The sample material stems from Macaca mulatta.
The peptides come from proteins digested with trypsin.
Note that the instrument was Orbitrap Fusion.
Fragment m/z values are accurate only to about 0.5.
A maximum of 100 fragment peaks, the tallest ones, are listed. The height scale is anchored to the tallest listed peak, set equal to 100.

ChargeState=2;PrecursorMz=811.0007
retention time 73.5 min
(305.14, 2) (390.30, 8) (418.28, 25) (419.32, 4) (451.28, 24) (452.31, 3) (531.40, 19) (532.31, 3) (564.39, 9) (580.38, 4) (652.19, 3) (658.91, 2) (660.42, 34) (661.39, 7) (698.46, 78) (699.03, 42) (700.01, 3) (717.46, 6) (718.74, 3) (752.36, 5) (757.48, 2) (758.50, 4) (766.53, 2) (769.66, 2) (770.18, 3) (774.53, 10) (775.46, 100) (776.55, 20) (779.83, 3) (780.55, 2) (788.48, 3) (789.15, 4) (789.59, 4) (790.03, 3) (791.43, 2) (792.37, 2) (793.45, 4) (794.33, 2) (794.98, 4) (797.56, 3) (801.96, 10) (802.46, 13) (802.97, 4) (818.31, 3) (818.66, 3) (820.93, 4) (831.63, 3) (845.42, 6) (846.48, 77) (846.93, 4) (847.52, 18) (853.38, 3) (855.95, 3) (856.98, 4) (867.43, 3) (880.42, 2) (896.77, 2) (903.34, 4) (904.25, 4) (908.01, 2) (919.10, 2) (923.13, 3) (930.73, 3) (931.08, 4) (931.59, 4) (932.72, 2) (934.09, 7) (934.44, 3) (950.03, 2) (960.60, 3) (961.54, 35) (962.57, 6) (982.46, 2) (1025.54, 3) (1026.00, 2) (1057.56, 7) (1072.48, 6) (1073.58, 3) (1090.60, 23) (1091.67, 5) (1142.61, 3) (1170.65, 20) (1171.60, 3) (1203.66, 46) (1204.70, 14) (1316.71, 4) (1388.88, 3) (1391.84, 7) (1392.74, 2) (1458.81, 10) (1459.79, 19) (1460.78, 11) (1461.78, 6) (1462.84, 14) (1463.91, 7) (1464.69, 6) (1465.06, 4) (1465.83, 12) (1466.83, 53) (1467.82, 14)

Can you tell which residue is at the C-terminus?
Lysine, i.e. K.

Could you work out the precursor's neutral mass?
Take the m/z, subtract 1.00728, multiply what remains by 2, and you get 1619.987 Da.

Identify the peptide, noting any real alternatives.
- (+304.21)-IIEGEPNLK(+304.21): 0.99

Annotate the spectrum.
451.28: y1
564.39: y2
775.46: y4
961.54: y6
1090.60: y7
1203.66: y8
418.28: b1
531.40: b2
660.42: b3
717.46: b4
846.48: b5
1057.56: b7
1170.65: b8
757.48: y4-H2O
758.50: y4-NH3
1072.48: y7-H2O
390.30: a1
1142.61: a8
801.96: prec-H2O++
419.32: b1 iso1
452.31: y1 iso1
532.31: b2 iso1
776.55: y4 iso1
962.57: y6 iso1
1091.67: y7 iso1
1171.60: b8 iso1
1204.70: y8 iso1

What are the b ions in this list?
b1, b2, b3, b4, b5, b7 and b8.

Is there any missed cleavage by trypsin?
There are none.

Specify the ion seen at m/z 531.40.
m/z 531.40: b2, the first 2 residues (II), charge 1+.